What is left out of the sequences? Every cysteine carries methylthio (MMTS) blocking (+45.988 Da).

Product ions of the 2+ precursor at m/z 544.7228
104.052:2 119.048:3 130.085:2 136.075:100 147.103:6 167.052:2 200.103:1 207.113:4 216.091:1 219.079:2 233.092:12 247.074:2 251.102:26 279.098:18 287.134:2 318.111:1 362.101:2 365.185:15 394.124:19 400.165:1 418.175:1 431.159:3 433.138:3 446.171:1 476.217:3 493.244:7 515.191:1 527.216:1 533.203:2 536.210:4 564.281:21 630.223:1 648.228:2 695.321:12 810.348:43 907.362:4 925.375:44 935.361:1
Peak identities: 104.052 immonium M | 130.085 y1-NH3+ | 136.075 immonium Y | 200.103 AQ internal | 219.079 SM internal | 247.074 DM internal | 251.102 a2+ | 279.098 b2+ | 287.134 AQS internal | 318.111 DMA internal | 362.101 DDM internal | 365.185 y3+ | 394.124 b3+ | 418.175 MAQS internal | 433.138 DDMA internal | 446.171 DMAQ internal | 476.217 y4-NH3+ | 493.244 y4+ | 536.210 precursor-NH3++ | 564.281 y5+ | 695.321 y6+ | 810.348 y7+ | 907.362 y8-H2O+ | 925.375 y8+
Peptide: YDDMAQSMK
Confidence: very high
Modifications: none
Theoretical neutral mass: 1087.4314 Da
Precursor error: -0.4 ppm
Explained intensity: 89%
Bond coverage: 6 of 8
Measured neutral mass: 1087.431 Da
Residues whose order the peaks leave open: S7-K9

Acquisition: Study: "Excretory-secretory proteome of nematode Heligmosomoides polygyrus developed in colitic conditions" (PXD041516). Taxonomy: Heligmosomoides polygyrus bakeri. Sample details: material: excretory-secretory products; time: L4 stage (6 days post infection). The protease used was trypsin. The peptides were measured on LTQ Orbitrap Elite.